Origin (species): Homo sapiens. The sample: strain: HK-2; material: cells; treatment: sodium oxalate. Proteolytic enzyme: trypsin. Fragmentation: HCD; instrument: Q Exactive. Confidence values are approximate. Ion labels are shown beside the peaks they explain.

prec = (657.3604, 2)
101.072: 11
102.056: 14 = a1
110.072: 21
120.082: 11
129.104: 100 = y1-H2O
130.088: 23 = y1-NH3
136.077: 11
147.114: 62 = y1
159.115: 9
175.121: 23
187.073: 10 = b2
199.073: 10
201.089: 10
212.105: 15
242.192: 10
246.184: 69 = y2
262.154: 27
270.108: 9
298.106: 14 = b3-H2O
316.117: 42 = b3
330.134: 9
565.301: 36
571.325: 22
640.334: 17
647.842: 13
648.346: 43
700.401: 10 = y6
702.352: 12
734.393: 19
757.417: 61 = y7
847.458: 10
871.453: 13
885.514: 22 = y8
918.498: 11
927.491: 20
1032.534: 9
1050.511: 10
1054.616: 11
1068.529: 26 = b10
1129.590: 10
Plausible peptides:
#1 EGELKGPELDVK (almost certain, 99%)
Modified residues: none; Formula: C57H96N14O21; Calculated monoisotopic mass: 1312.6874 Da; Precursor mass error: +14.3 ppm; Organism: Homo sapiens; Order taken from the database: E1-G2, P7-D10